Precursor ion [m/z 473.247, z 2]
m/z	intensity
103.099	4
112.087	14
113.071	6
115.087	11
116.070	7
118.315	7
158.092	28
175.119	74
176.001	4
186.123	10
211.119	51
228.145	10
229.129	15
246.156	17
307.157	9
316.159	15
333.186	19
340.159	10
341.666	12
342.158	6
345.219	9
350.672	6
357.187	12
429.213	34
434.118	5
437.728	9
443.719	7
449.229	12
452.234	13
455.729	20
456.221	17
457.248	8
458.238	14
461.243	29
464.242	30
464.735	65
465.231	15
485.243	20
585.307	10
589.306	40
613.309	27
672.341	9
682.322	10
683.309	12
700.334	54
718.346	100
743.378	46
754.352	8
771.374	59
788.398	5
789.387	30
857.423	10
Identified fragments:
175.119 y1
246.156 y2
333.186 y3
461.243 y4
589.306 y5
718.346 y6
437.728 y7(2+)
228.145 b2
357.187 b3
485.243 b4
613.309 b5
307.157 b5(2+)
700.334 b6
350.672 b6(2+)
771.374 b7
158.092 y1-NH3
229.129 y2-NH3
316.159 y3-NH3
857.423 y7-NH3
429.213 y7-NH3(2+)
211.119 b2-NH3
340.159 b3-NH3
682.322 b6-H2O
683.309 b6-NH3
341.666 b6-H2O(2+)
342.158 b6-NH3(2+)
754.352 b7-NH3
457.248 a4
585.307 a5
672.341 a6
743.378 a7
464.242 precursor-H2O(2+)
464.735 precursor-NH3(2+)
112.087 imm(R-NH3)
Best candidate: AREQQSAR
Certainty: 99%
Modifications: none
Theoretical neutral mass: 944.4788 Da
Backbone bonds with an ion: 7 of 7
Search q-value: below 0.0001
Source protein: Protein translocase subunit SecA (secA, B2UPV6)

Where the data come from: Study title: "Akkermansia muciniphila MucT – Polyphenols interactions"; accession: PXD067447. Sampled organism(s): Akkermansia muciniphila ATCC BAA-835. Experimental condition: strain: MucT (ATCC BAA-835); material: cells; medium: basal medium; treatment: vehicle control; time: 21 h. The proteins underwent trypsin digestion. Fragmentation: HCD; instrument: Orbitrap Exploris 480.